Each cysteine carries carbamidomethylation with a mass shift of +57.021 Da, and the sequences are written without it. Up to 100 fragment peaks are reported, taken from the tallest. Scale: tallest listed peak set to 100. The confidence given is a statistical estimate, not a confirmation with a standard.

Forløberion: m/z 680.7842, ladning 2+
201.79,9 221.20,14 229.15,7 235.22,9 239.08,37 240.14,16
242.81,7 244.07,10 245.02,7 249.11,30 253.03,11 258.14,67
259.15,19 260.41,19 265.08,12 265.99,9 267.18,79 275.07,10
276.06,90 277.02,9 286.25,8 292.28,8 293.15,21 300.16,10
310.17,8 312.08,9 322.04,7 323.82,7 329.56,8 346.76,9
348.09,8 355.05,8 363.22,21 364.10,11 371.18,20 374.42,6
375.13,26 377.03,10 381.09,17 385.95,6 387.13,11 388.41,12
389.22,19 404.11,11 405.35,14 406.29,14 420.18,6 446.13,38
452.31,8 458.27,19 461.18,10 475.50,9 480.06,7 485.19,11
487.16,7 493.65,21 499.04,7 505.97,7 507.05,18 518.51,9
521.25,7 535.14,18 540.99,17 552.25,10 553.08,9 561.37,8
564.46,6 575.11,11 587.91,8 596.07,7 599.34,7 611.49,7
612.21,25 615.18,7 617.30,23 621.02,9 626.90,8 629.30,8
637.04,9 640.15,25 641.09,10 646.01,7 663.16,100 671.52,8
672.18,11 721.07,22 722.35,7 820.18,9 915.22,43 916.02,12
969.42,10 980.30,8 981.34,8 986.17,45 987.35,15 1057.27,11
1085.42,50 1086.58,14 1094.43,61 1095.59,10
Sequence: HENCVCDAVEK (0.99)
Modifications: only the fixed ones | Error: -0.7 ppm | Bond coverage: 8 of 10 | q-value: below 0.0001 | Protein match: Spore coat protein Y (cotY, Q08311) | Residues: 10-20 | Taxon: Bacillus subtilis | Order not shown by the fragments: H1-E2, E10-K11
Peak assignments: y2 276.06; y3 375.13; y4 446.13; y5 561.37; y6 721.07; y7 820.18; y8 980.30; y9 1094.43; b2 267.18; b3 381.09; b4 540.99; b5 640.15; b7 915.22; b8 986.17; b9 1085.42; b2-H2O 249.11; a2 239.08; y10++ or a5 612.21; b5 iso1 641.09; b8 iso1 987.35; b9 iso1 1086.58; y9 iso1 1095.59

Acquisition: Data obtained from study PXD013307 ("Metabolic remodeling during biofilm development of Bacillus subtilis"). Source organism: Bacillus subtilis subsp. subtilis NCIB 3610 = ATCC 6051 = DSM 10. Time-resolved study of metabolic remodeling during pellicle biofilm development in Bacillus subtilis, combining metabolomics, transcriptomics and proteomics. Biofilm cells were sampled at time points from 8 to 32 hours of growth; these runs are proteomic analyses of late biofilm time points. The sample: strain: NCIB 3610; material: pellicle biofilm cells; time: 32 h. Proteins were cut into peptides with trypsin. Tandem mass spectra were obtained by HCD. Fragment tolerance: 0.5 m/z.